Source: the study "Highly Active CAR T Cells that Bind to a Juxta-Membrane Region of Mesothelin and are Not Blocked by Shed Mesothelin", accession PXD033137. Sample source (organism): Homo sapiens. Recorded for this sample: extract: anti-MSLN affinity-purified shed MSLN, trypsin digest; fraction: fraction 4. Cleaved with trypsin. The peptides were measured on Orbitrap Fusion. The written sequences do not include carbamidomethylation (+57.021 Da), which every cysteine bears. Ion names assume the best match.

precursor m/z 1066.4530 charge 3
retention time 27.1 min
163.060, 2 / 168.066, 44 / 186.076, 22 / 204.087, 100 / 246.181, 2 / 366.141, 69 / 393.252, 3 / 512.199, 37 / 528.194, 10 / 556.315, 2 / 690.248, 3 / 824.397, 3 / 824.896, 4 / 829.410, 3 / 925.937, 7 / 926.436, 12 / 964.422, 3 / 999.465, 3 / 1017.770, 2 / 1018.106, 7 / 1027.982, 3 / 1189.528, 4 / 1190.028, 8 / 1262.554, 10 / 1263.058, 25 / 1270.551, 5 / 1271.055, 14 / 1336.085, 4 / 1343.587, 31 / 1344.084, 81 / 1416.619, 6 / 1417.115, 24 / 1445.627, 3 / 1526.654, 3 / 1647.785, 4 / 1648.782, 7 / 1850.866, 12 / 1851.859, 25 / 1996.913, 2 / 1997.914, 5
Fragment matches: 204.087 = ox HexNAc; 366.141 = ox HexHexNAc; 168.066 = ox HexNAc-2H2O; 512.199 = ox HexHexNAcFuc; 1851.859 = Y1 iso1; 186.076 = ox HexNAc-H2O; 1271.055 = Y5 2+ iso1; 926.436 = y8-NH3; 1850.866 = Y1; 528.194 = ox Hex2HexNAc; 1190.028 = Y4 2+ iso1; 925.937 = Y1 2+; 1648.782 = Y0 iso1; 1270.551 = Y5 2+; 1997.914 = Y1+Fuc iso1; 824.896 = Y0 2+ iso1; 1189.528 = Y4 2+; 1647.785 = Y0; 829.410 = y7; 1445.627 = y12-H2O; 824.397 = Y0 2+; 393.252 = y3; 1996.913 = Y1+Fuc; 556.315 = y4; 246.181 = y2
Candidate sequences:
1) LAFQNMNGSEYFVK carrying about 1550 Da of N-glycan of unsettled composition (confidence 90%)